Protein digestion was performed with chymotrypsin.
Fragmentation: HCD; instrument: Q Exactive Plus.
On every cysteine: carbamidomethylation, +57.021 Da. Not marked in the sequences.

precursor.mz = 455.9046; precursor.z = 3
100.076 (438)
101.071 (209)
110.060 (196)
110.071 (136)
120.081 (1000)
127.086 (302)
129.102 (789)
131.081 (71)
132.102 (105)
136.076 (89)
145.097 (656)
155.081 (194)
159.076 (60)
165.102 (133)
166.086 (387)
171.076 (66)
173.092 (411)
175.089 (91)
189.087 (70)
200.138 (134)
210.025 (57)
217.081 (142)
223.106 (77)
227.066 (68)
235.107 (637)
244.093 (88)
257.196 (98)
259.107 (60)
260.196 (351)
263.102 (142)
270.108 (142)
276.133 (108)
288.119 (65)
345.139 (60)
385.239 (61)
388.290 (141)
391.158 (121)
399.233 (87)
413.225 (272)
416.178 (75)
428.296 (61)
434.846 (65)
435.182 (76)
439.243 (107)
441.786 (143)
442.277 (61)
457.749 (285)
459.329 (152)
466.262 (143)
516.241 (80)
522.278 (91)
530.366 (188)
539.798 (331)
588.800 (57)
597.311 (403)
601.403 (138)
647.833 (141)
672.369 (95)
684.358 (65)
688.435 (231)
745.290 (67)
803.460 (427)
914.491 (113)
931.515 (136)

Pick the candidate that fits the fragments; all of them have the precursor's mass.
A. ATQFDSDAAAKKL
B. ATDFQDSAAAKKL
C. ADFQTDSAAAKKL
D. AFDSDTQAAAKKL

Answer: B (ATDFQDSAAAKKL).

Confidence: 0.99
Fragment assignments:
ion	m/z
Imm-F	120.081
a2	145.097
internal DF-CO	235.107
y8	803.460
b2	173.092
y11 2+	597.311
y2	260.196
y10 2+	539.798
y9-NH3 2+	457.749
y7	688.435
Imm-Q	101.071
b2-H2O	155.081
y5	530.366
y4	459.329
y9 2+	466.262
internal DF	263.102
internal TD	217.081
b3-H2O	270.108
y3	388.290
y12 2+	647.833
y6	601.403
y9	931.515
internal AK	200.138
internal DFQ	391.158
y9-NH3	914.491
internal FQ	276.133
y1	132.102
internal KK	257.196
internal QD	244.093
b4	435.182
internal SA-CO	131.081
internal TD-CO	189.087
b3	288.119
internal SA	159.076
internal DSAA	345.139
y11-NH3 2+	588.800